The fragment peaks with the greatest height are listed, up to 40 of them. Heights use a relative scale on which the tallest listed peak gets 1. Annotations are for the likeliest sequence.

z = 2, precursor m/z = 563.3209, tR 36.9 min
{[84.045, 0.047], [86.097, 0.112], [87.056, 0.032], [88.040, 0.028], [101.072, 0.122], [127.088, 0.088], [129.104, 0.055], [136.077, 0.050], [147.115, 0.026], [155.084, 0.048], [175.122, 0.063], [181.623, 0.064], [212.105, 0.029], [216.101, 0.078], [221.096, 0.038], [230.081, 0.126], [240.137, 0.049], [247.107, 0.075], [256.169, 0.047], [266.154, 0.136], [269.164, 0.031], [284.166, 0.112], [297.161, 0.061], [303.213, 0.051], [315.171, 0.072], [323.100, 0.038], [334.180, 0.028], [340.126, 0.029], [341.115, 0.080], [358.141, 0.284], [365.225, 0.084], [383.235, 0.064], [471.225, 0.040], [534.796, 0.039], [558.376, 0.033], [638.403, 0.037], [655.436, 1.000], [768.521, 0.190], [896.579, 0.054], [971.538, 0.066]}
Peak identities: 655.436 = y6, 358.141 = b3, 768.521 = y7, 230.081 = b2, 101.072 = imm(Q), 86.097 = imm(L/I), 341.115 = b3-NH3, 175.122 = y1, 896.579 = y8, 240.137 = internal-PAA, 84.045 = imm(Q-NH3), 256.169 = internal-AAL, 471.225 = b4, 638.403 = y6-NH3, 558.376 = y5, 87.056 = imm(N), 340.126 = b3-H2O, 88.040 = a1
Interpretation: DNQLPAALKR - secure, 99%
Formula: C48H84N16O15
Monoisotopic mass: 1124.6302 Da
Precursor mass error: -2.6 ppm
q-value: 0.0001
Neutral mass: 1124.627 Da
Order not fixed by the main ion series: D1-N2, A6-K9

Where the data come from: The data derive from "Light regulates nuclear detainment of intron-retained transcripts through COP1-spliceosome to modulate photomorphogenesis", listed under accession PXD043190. Organism: Arabidopsis thaliana. The proteins were cleaved with trypsin. The spectra come from Orbitrap Fusion, and fragmentation was by HCD.